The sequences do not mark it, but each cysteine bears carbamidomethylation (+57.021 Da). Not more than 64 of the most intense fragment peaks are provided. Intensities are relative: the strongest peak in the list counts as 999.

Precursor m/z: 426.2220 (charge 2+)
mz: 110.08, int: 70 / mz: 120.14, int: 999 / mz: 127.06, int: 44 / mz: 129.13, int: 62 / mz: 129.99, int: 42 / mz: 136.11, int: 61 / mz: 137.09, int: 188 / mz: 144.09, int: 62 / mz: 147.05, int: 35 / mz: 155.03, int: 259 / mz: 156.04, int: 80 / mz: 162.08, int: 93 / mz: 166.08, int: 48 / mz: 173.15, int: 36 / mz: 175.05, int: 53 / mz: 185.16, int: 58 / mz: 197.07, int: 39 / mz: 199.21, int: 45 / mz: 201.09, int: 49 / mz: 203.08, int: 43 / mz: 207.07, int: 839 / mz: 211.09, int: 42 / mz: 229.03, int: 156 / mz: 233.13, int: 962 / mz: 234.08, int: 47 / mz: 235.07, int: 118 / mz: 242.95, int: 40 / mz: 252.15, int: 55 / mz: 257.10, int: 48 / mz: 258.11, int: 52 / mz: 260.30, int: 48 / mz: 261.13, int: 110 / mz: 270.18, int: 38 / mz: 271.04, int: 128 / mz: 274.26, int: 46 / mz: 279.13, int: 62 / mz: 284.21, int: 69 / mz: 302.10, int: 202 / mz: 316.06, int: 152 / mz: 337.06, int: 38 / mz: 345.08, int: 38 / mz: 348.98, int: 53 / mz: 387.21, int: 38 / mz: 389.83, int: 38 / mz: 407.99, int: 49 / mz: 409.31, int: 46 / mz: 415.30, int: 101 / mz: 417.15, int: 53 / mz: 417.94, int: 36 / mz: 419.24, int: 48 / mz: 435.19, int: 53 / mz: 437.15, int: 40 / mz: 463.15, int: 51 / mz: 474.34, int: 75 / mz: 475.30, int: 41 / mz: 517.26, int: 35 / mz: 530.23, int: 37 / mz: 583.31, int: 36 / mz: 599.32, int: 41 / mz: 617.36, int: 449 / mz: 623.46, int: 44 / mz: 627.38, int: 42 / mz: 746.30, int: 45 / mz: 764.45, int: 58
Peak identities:
  155.03 y1
  302.10 y2
  415.30 y3
  530.23 y4
  617.36 y5
  764.45 y6
  235.07 b2
  437.15 b4
  137.09 y1-H2O
  284.21 y2-H2O
  599.32 y5-H2O
  419.24 b4-H2O
  207.07 a2
  120.14 immonium F
Likeliest peptide: SFSDLFK[+8.0142]
Reliability: 99%
Elemental formula: C34[13C]6H58N6[15N]2O12; Calculated monoisotopic mass: 850.4316 Da; Precursor mass error: -2.5 ppm; Organism: Homo sapiens; Order not shown by the fragments: none

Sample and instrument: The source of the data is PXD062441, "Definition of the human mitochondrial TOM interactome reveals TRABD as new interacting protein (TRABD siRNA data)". organism=Homo sapiens. The sample: strain: HEK293 Flp-In T-REx; material: whole cell lysate; medium: SILAC DMEM high glucose with 10% dialyzed FBS; time: 72 h after siRNA transfection; silac mix: TRABD siRNA versus non-targeting siRNA. The peptides come from proteins digested with trypsin. Recorded with HCD fragmentation (instrument: Orbitrap Ascend). Fragment masses are of low resolution, good to about 0.5 m/z.